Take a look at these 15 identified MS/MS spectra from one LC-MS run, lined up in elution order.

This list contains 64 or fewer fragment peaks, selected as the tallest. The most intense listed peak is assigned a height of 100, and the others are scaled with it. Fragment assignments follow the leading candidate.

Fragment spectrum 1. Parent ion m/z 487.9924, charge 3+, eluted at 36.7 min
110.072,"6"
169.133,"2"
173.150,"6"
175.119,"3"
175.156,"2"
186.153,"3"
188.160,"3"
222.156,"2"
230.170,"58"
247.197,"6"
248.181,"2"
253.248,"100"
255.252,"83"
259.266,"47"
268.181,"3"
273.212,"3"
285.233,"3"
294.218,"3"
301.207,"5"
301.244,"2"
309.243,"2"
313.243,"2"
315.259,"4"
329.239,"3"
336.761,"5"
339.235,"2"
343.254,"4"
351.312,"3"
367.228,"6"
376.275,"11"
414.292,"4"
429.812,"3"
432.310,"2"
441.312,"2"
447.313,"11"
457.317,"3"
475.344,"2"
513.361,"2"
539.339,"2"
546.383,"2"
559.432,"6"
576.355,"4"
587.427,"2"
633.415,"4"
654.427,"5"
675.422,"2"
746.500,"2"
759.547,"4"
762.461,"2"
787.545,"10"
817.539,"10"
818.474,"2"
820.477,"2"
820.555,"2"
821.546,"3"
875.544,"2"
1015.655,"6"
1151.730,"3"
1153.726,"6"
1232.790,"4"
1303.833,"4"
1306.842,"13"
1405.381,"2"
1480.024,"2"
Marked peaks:
y1 376.275
y2 447.313
y3 576.355
y4 675.422
y5 762.461
y6 875.544
b1 587.427
b1^2 294.218
b3 787.545
b5 1015.655
a1 559.432
a3 759.547
tag ion 230.170
First choice: [TMT6plex]-K[TMT6plex]LSVEAK[TMT6plex] (90%)
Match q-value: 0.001
Source protein: Glycosyltransferase (KIW84_024931, A0A9D5BCQ5)
Precursor neutral mass: 1460.955 Da

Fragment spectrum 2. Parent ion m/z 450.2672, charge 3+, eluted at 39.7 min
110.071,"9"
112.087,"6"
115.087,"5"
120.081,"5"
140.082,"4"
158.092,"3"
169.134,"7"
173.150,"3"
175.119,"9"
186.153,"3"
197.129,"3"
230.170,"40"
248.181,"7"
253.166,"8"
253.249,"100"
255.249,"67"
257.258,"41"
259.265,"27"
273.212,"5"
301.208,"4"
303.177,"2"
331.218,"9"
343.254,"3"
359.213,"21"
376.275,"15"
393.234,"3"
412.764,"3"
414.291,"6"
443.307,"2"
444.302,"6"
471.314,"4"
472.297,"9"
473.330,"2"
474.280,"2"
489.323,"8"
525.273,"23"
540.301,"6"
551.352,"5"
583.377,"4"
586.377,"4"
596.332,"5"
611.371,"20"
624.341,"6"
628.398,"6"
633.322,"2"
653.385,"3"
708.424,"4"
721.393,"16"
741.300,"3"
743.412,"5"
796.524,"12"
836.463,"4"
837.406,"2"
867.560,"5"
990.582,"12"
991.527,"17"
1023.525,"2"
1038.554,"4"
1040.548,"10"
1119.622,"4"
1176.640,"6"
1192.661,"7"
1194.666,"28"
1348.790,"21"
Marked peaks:
y1 376.275
y2 525.273
y3 624.341
y4 721.393
y6 990.582
b1 359.213
b2 472.297
b3 628.398
b5^2 412.764
b3-NH3 611.371
b4-NH3 708.424
a1 331.218
a2 444.302
p 1348.790
imm R-NH3 112.087
tag ion 230.170
First choice: [+229.1629]-EIRPVC[+45.9877]K[+229.1629] (90%)
Precursor neutral mass: 1347.780 Da

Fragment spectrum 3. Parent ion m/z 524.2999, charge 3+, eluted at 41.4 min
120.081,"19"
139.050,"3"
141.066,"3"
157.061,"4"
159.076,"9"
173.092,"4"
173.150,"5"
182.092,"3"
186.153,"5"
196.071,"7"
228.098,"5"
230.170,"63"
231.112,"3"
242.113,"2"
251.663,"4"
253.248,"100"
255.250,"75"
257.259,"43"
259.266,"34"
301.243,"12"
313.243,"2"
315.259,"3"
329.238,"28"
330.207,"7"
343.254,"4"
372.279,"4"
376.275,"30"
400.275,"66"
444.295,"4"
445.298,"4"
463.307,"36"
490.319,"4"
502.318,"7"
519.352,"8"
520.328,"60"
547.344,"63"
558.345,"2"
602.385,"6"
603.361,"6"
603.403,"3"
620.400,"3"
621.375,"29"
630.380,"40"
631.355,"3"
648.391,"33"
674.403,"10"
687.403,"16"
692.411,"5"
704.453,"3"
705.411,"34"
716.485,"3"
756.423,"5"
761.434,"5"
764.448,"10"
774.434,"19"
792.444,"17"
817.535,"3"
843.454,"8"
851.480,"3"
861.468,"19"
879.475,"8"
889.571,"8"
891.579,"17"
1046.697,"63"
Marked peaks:
y1 376.275
y2 463.307
y3 520.328
y4 621.375
y5 692.411
b1 329.238
b2 400.275
b3 547.344
b4 648.391
b5 705.411
b6 792.444
b7 879.475
y2-H2O 445.298
y3-H2O 502.318
y3-H2O^2 251.663
y4-H2O 603.361
y5-H2O 674.403
y6-H2O 761.434
b4-H2O 630.380
b5-H2O 687.403
b6-H2O 774.434
b7-H2O 861.468
a1 301.243
a2 372.279
a3 519.352
a4 620.400
a6 764.448
a7 851.480
int. TG-H2O 141.066
int. TG 159.076
int. AT 173.092
imm F 120.081
tag ion 230.170
First choice: [TMT6plex]-VAFTGSSATGSK[TMT6plex] (99%)
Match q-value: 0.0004
Source protein: Aminoaldehyde dehydrogenase 2, peroxisomal (AMADH2, Q93YB2)
Precursor neutral mass: 1569.878 Da

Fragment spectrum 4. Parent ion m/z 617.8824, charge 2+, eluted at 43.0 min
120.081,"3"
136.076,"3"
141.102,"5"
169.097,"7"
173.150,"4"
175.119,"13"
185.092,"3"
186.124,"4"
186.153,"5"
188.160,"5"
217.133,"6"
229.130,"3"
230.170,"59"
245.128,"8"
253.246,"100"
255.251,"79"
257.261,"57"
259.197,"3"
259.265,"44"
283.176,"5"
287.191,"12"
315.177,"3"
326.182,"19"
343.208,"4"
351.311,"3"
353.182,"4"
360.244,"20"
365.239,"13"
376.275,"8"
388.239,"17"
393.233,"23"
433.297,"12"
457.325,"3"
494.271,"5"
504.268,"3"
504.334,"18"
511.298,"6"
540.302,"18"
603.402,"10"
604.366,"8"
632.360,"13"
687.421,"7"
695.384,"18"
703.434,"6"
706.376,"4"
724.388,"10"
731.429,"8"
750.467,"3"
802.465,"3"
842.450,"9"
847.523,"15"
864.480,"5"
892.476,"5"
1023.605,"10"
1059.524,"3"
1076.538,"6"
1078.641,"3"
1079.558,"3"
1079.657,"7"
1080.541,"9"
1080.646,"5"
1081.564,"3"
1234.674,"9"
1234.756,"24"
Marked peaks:
y1 376.275
y2 433.297
y3 504.334
y4 603.402
y5 750.467
y6 847.523
b1 287.191
b2 388.239
b4 632.360
b5 731.429
b6 802.465
a1 259.197
a2 360.244
a4 604.366
a5 703.434
p 1234.756
imm F 120.081
tag ion 230.170
First choice: [TMT6plex]-GTPFVAGK[TMT6plex] (99%)
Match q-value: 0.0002
Source protein: beta-glucosidase (KIW84_053220, A0A9D5AD22)
Precursor neutral mass: 1233.750 Da
Further peaks fit a co-eluting peptide: [TMT6plex]-YFPSPAPAR (2+), giving y1 175.119, y3 343.208, y5 511.298, b2 540.302, y7 695.384, b4 724.388, y8 842.450, b6 892.476

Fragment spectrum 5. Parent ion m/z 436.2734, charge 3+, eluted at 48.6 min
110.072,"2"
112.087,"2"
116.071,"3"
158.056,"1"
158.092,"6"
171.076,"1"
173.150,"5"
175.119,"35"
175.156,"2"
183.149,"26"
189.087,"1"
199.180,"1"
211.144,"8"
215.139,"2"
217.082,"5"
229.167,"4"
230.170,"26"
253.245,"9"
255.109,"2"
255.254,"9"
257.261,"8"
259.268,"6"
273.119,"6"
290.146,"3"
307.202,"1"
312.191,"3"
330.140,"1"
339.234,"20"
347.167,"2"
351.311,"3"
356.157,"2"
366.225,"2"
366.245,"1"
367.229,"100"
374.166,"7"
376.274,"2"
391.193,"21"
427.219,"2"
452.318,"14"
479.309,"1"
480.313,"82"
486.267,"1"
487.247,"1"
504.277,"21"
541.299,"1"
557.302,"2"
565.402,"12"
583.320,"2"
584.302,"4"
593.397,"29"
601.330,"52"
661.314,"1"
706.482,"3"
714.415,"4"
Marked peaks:
y1 175.119
y2 290.146
y3 391.193
y4 504.277
y5 601.330
y6 714.415
b1 367.229
b2 480.313
b3 593.397
b4 706.482
y1-NH3 158.092
y2-NH3 273.119
y3-NH3 374.166
y4-H2O 486.267
y4-NH3 487.247
y5-H2O 583.320
y5-NH3 584.302
a1 339.234
a2 452.318
a3 565.402
int. LP-CO 183.149
int. TD-CO 189.087
int. LP 211.144
int. IT 215.139
int. TD 217.082
int. PIT 312.191
int. PITD 427.219
imm H 110.072
imm R-NH3 112.087
tag ion 230.170
First choice: [TMT6plex]-HLLLPITDR (99%)
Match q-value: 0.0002
Source protein: Universal stress protein (KIW84_043098, A0A9D4XHF0)
Precursor neutral mass: 1305.798 Da

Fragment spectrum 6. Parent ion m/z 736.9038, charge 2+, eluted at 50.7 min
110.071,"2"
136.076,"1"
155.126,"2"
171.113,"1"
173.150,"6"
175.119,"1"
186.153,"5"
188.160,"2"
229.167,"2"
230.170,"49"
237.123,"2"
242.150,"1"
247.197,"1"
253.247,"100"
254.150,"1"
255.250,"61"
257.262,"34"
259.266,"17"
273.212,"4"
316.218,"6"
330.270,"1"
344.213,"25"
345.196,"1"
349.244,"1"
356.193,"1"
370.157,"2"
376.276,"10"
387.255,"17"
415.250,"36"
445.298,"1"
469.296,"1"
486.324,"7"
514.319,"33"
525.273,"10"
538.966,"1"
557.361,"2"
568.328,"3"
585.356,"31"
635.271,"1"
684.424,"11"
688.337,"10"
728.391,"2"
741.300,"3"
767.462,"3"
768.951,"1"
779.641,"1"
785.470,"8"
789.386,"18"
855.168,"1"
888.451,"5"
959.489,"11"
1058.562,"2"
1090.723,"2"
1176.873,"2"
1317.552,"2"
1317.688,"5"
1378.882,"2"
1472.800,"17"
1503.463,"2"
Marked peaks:
y1 376.276
y2 525.273
y3 688.337
y4 789.386
y5 888.451
y6 959.489
y7 1058.562
b1 344.213
b2 415.250
b3 514.319
b4 585.356
b5 684.424
b6 785.470
b4-NH3 568.328
b6-H2O 767.462
a1 316.218
a2 387.255
a3 486.324
a4 557.361
p-NH3^2 728.391
p 1472.800
int. AV 171.113
int. AVA 242.150
imm Y 136.076
tag ion 230.170
First choice: [+229.1629]-NAVAVTYC[+45.9877]K[+229.1629] (90%)
Source protein: 40S ribosomal protein S16 (KIW84_010238, A0A9D4YMT2)
Precursor neutral mass: 1471.793 Da

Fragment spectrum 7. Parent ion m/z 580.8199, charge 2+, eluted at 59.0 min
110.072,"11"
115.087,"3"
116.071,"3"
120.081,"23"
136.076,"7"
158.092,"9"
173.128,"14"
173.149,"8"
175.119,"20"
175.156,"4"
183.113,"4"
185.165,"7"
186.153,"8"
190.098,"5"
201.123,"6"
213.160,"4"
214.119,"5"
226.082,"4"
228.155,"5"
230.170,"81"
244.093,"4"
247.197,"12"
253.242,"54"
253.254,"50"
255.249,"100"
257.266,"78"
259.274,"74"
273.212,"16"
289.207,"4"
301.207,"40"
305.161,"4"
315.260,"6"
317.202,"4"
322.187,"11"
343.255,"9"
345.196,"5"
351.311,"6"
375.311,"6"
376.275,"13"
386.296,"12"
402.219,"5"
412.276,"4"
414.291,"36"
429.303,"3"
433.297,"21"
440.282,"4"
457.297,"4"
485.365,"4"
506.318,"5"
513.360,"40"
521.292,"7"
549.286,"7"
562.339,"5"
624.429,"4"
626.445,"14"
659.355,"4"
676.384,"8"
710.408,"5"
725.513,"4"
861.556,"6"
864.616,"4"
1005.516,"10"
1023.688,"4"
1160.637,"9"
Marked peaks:
y1 175.119
y2 322.187
b1 343.255
b2 506.318
b4 710.408
y1-NH3 158.092
y2-NH3 305.161
a1 315.260
p 1160.637
imm F 120.081
imm Y 136.076
tag ion 230.170
First choice: [TMT6plex]-LYFGEFR (90%)
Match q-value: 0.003
Precursor neutral mass: 1159.625 Da

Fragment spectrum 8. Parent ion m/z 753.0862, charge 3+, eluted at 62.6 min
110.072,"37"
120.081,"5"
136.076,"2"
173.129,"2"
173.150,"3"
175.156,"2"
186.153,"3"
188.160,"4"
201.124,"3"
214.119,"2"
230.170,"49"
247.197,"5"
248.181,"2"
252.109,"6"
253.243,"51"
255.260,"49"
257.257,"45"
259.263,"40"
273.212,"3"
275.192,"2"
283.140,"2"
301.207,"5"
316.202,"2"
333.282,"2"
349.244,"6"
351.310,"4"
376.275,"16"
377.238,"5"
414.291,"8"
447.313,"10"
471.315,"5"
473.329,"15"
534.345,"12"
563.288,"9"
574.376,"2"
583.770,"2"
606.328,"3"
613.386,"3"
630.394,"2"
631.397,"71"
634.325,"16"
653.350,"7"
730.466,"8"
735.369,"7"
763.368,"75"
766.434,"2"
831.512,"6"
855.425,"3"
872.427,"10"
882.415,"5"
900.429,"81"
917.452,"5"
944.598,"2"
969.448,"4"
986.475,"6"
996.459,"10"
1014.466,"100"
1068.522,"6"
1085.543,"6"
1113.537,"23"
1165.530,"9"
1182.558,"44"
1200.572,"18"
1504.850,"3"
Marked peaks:
y1 376.275
y2 447.313
y3 534.345
y4 631.397
y4^2 316.202
y5 730.466
y6 831.512
y7 944.598
b1 301.207
b2 414.291
b3 563.288
b4 634.325
b5 763.368
b6 900.429
b7 1014.466
b8 1113.537
b9 1200.572
y4-H2O 613.386
b6-H2O 882.415
b7-H2O 996.459
b9-H2O 1182.558
a1 273.212
a4 606.328
a5 735.369
a6 872.427
a7 986.475
a8 1085.543
int. SL-CO 173.129
int. SL 201.124
int. NV 214.119
int. HN 252.109
imm H 110.072
tag ion 230.170
First choice: [+229.1629]-ALC[+45.9877]AEHNVSLLTVPSAK[+229.1629] (90%)
Precursor neutral mass: 2256.237 Da

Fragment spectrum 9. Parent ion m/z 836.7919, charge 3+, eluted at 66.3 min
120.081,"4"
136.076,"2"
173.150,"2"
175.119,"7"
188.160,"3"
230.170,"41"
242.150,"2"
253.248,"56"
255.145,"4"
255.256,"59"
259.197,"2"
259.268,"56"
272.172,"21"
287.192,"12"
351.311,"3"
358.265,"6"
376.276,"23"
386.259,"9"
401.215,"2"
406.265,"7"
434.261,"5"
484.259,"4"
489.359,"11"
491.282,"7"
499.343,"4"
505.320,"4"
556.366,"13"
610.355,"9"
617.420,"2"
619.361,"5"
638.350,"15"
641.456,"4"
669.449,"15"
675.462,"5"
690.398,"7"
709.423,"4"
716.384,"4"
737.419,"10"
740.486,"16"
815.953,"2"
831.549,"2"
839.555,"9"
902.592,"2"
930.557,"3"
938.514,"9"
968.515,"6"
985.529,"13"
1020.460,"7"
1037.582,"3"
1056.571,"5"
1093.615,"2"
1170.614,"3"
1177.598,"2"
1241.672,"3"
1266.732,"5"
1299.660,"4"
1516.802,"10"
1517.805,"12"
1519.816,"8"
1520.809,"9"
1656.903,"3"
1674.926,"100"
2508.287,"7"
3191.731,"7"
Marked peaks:
y1 376.276
y2 489.359
y3 617.420
y6 930.557
y7 1093.615
b4 716.384
b7 985.529
y1-H2O 358.265
imm Y 136.076
tag ion 230.170
First choice: [TMT6plex]-LM[Oxidation]PEPTAVAM[Oxidation]LYGQQQLK[TMT6plex] (90%)
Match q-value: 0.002
Source protein: Heat shock 70 kDa protein 8 (KIW84_065475, A0A9D5A9T4)
Precursor neutral mass: 2507.354 Da

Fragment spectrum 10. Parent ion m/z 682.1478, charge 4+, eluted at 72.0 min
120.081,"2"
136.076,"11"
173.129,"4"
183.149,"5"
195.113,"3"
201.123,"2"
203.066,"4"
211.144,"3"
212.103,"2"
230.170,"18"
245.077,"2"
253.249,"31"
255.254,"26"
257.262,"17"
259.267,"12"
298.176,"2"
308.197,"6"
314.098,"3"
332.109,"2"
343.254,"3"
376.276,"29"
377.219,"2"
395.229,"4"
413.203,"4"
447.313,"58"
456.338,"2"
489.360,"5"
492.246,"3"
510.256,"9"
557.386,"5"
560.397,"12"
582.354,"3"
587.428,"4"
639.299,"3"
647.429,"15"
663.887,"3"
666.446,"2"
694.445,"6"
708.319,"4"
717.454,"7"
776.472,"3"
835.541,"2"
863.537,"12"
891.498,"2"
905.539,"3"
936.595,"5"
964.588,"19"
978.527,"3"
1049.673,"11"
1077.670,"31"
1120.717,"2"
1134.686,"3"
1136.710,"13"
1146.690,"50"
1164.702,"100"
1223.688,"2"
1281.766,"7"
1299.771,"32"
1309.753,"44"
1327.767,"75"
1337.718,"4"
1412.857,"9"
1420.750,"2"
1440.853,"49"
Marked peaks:
y1 376.276
y2 447.313
y3 560.397
y4 647.429
y5 776.472
y6 891.498
y7 978.527
b1 587.428
b3 863.537
b4 964.588
b5 1077.670
b6 1164.702
b7 1327.767
b8 1440.853
b6-H2O 1146.690
b7-H2O 1309.753
a3 835.541
a4 936.595
a5 1049.673
a6 1136.710
a7 1299.771
a8 1412.857
int. LS-CO 173.129
int. LP-CO 183.149
int. PP 195.113
int. LS 201.123
int. SD 203.066
int. LP 211.144
int. DE 245.077
int. PLS 298.176
int. LPP 308.197
int. SDE-H2O 314.098
int. SDE 332.109
int. PPLS 395.229
int. PLSD 413.203
int. PPLSD 510.256
int. PPLSDE 639.299
imm F 120.081
imm Y 136.076
tag ion 230.170
First choice: [TMT6plex]-K[TMT6plex]FETLSYLPPLSDESIAK[TMT6plex] (99%)
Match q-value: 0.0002
Source protein: Ribulose bisphosphate carboxylase small subunit (KIW84_040443, A0A9D4X7I8)
Precursor neutral mass: 2724.562 Da

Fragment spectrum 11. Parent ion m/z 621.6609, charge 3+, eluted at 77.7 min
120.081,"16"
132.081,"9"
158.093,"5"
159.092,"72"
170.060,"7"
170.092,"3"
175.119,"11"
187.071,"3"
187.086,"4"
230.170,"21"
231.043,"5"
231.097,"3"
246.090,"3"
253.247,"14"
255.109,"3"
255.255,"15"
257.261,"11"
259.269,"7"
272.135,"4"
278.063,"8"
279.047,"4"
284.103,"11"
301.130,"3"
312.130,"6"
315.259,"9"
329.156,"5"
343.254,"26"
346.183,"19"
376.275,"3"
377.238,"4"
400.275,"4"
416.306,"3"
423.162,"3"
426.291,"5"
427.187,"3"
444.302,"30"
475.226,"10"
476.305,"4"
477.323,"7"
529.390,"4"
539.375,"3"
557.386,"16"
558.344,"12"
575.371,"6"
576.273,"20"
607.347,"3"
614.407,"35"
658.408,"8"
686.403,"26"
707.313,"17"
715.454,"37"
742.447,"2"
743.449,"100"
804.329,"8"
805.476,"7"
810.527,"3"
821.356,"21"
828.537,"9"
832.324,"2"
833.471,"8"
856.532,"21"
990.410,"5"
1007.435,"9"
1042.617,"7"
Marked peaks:
y1 175.119
y3 346.183
y4 475.226
y5 576.273
y6 707.313
y7 821.356
y8 1007.435
b1 343.254
b2 444.302
b3 557.386
b4 614.407
b5 743.449
b6 856.532
b7 1042.617
y1-NH3 158.093
y2-NH3 272.135
y3-NH3 329.156
y7-NH3 804.329
y8-NH3 990.410
b2-H2O 426.291
b3-H2O 539.375
a1 315.259
a2 416.306
a3 529.390
a5 715.454
a6 828.537
int. GE 187.071
int. TE 231.097
int. NM 246.090
int. WN 301.130
imm W 159.092
tag ion 230.170
First choice: [TMT6plex]-LTLGEIWNMTEGNR (99%)
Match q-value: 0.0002
Source protein: Peroxygenase (KIW84_063752, A0A9D4W9R0)
Precursor neutral mass: 1861.961 Da

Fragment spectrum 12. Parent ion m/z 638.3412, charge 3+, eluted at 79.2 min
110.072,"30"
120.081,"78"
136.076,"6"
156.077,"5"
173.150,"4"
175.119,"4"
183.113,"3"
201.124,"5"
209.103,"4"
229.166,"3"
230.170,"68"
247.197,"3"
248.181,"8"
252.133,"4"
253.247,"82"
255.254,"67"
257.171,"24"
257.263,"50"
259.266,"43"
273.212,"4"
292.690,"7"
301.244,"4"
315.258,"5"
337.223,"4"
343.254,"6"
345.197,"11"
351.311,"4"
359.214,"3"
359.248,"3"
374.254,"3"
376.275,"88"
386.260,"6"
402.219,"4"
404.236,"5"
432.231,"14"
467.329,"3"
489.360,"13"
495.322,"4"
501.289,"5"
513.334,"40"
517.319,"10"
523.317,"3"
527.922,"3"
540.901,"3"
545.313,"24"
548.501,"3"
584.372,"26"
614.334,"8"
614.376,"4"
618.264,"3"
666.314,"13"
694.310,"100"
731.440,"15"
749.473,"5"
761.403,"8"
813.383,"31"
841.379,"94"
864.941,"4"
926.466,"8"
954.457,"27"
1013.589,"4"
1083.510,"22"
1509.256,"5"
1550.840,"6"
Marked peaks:
y1 376.275
y2 513.334
y2^2 257.171
y3 584.372
y3^2 292.690
y4 731.440
b1 345.197
b2 432.231
b3 545.313
b4 694.310
b5 841.379
b6 954.457
b7 1083.510
y1-NH3 359.248
y2-H2O 495.322
a2 404.236
a3 517.319
a4 666.314
a5 813.383
a6 926.466
int. SL-H2O 183.113
int. SL 201.124
int. AH 209.103
imm H 110.072
imm F 120.081
tag ion 230.170
First choice: [+229.1629]-DSLC[+45.9877]FIEVFAHK[+229.1629] (90%)
Precursor neutral mass: 1912.002 Da

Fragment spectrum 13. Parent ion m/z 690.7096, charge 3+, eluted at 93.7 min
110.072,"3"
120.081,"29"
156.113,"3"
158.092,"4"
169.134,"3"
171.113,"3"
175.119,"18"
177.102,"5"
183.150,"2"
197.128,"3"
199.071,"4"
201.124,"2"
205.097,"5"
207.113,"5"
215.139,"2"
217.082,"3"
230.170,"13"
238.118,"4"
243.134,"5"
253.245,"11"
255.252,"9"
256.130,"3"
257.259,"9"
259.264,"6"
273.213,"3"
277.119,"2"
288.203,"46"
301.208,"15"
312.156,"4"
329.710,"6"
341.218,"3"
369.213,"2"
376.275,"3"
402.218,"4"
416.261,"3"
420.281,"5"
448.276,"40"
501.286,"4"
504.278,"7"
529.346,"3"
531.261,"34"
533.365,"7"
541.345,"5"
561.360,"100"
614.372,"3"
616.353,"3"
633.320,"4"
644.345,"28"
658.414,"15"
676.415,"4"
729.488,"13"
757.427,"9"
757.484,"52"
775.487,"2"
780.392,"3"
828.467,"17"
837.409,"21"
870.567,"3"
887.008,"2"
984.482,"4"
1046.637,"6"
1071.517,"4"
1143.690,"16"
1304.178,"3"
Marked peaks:
y1 175.119
y2 288.203
y4 504.278
y5 633.320
y6 780.392
y7 837.409
y8 984.482
y9 1071.517
b1 301.208
b2 448.276
b3 561.360
b4 658.414
b5 757.484
b6 870.567
y1-NH3 158.092
a1 273.213
a2 420.281
a3 533.365
a5 729.488
int. PV-CO 169.134
int. FG-CO 177.102
int. PV 197.128
int. ES-H2O 199.071
int. FG 205.097
int. IE-CO 215.139
int. ES 217.082
int. IE 243.134
int. FE 277.119
imm F 120.081
tag ion 230.170
First choice: [TMT6plex]-AFLPVIESFGFETDLR (99%)
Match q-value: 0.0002
Precursor neutral mass: 2069.107 Da

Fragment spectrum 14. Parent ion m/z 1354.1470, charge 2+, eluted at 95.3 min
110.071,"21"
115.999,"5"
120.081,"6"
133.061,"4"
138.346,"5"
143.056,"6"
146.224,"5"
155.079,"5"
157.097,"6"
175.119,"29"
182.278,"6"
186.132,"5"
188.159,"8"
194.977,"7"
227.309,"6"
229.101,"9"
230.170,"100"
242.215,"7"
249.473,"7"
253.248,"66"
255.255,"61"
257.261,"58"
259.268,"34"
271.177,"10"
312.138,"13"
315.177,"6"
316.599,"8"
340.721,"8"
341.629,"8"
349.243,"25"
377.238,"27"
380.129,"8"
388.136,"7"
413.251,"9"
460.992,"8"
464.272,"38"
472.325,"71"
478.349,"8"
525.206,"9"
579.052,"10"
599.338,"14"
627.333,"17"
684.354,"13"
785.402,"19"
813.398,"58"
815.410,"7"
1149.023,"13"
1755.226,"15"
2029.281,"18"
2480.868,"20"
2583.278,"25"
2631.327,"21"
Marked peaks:
y1 175.119
y4 472.325
b1 377.238
b2 464.272
b3 627.333
b4 684.354
b5 813.398
y2-NH3 271.177
a1 349.243
a3 599.338
a5 785.402
imm F 120.081
tag ion 230.170
First choice: [+229.1629]-FSYGEPMTVESTTQALC[+45.9877]DLALR (90%)
Source protein: Proteasome subunit alpha type (KIW84_066217, A0A9D4WHI6)
Precursor neutral mass: 2706.279 Da

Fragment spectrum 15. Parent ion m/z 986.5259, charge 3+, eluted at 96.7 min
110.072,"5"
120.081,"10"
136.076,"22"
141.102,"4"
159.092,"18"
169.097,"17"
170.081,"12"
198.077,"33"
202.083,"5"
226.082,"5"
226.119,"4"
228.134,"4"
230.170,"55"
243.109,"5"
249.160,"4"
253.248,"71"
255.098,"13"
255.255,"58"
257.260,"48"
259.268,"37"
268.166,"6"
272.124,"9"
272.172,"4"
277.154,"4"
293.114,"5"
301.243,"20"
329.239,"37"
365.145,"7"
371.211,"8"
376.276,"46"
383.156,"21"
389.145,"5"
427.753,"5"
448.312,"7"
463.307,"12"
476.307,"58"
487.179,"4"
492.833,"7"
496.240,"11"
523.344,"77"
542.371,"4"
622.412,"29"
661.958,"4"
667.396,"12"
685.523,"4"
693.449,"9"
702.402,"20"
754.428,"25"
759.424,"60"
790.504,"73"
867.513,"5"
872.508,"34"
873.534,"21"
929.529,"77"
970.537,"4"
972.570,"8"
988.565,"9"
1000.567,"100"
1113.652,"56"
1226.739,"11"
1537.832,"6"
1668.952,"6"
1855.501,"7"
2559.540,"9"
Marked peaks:
y1 376.276
y2 523.344
y3 622.412
y4 693.449
y5 790.504
b1 329.239
b2 476.307
b4 702.402
b5 759.424
b6 872.508
b7 929.529
b8 1000.567
b9 1113.652
b10 1226.739
y6-CH4SO 873.534
y7-CH4SO 988.565
a1 301.243
a2 448.312
a8 972.570
int. PA-CO 141.102
int. PA 169.097
int. NS 202.083
int. GLG 228.134
int. IY-CO 249.160
int. PAV 268.166
int. IY 277.154
int. YE 293.114
int. SWD 389.145
imm F 120.081
imm Y 136.076
imm W 159.092
tag ion 230.170
First choice: [TMT6plex]-VFPEGLGALIYENSWDM[Oxidation]PAVFK[TMT6plex] (99%)
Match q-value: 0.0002
Source protein: phosphoribosylformylglycinamidine cyclo-ligase (KIW84_071247, A0A9D4VI99)
Precursor neutral mass: 2956.556 Da

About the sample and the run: This sample is of Lathyrus oleraceus subsp. oleraceus origin. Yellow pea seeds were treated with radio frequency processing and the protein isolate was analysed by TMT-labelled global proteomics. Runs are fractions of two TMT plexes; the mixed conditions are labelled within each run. Experimental condition: material: seed protein isolate. Protein digestion was performed with trypsin. Instrument for these spectra: Q Exactive.